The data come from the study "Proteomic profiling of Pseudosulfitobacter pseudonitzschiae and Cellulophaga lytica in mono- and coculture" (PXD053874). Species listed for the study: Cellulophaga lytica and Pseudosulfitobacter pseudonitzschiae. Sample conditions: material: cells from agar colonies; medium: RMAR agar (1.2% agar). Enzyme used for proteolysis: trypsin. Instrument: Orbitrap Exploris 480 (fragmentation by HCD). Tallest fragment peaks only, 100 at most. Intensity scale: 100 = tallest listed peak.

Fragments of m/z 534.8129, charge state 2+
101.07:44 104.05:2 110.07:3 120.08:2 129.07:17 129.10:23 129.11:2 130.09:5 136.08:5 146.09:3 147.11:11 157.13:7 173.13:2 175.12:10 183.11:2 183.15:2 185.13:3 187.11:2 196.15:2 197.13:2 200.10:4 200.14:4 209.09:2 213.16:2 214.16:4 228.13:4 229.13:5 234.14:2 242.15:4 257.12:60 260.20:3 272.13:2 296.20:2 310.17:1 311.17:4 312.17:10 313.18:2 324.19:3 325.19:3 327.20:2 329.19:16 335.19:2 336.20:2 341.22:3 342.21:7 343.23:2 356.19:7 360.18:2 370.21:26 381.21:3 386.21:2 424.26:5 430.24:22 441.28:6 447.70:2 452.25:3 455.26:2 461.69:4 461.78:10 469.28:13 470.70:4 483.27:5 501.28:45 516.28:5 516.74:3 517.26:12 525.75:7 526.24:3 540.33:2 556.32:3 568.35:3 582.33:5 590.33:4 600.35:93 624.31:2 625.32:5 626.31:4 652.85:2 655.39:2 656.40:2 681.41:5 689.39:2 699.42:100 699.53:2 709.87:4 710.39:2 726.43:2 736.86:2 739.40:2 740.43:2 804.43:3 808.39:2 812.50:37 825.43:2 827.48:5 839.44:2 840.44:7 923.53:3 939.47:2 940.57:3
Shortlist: {"GAQIVVATPGR": "very strong"}
Mods: none
Monoisotopic mass: 1067.6087 Da
Mass error: +2.3 ppm
Explained intensity: 70%
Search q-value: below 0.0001
Protein: RNA helicase (Celly_0324, F0RHQ0)
Location: 122-132
Neutral mass: 1067.611 Da
Order not shown by the fragments: G1-A2, P9-G10
Peak labels: 101.07 -> a2 | 129.07 -> b2 | 129.11 -> imm. R | 175.12 -> y1 | 200.10 -> int(AQ) | 213.16 -> int(IV) | 214.16 -> int(QI-CO) | 229.13 -> a3 | 242.15 -> int(QI) | 257.12 -> b3 | 312.17 -> y3-NH3 | 329.19 -> y3 | 341.22 -> int(QIV) | 342.21 -> a4 | 370.21 -> b4 | 430.24 -> y4 | 441.28 -> a5 | 452.25 -> b5-NH3 | 461.78 -> y9-H2O 2+ | 469.28 -> b5 | 483.27 -> y5-H2O | 501.28 -> y5 | 568.35 -> b6 | 600.35 -> y6 | 681.41 -> y7-H2O | 699.42 -> y7 | 740.43 -> b8 | 812.50 -> y8 | 923.53 -> y9-NH3 | 940.57 -> y9